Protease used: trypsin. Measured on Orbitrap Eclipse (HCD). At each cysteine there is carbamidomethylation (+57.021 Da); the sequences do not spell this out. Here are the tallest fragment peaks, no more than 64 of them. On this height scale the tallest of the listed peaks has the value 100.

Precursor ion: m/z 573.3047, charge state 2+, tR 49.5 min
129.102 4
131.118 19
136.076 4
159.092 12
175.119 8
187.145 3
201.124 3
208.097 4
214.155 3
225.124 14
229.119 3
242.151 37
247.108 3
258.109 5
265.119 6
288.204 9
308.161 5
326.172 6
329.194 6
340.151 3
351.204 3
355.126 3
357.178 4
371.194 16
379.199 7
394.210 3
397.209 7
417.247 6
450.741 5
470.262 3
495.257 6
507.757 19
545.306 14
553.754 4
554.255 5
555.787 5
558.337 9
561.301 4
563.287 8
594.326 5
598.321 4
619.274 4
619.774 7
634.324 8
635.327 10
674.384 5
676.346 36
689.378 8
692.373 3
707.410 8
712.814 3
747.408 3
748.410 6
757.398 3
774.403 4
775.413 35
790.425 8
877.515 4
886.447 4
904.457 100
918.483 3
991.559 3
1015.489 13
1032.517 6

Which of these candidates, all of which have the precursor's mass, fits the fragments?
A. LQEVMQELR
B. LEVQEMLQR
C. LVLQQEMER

Option: A; peptide: LQEVMQELR. Tally of matched b and y ions: 11 for A, 4 for B and 2 for C.

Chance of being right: 99%
Assignments:
y1 175.119
internal EV-CO 201.124
a2 214.155
b2-NH3 225.124
internal EV 229.119
b2 242.151
internal QE 258.109
y2 288.204
internal QEV 357.178
b3 371.194
y3 417.247
b4 470.262
y8-H2O++ 507.757
y4 545.306
y5 676.346
y6-H2O 757.398
y6 775.413
y7-H2O 886.447
y7 904.457
y8-NH3 1015.489
y8 1032.517
Probable co-eluting peptide: GPNGLLVYQGK, 2+, precursor 573.32. Ions: y4 495.257, y5 594.326, y6 707.410, y8 877.515, y9 991.559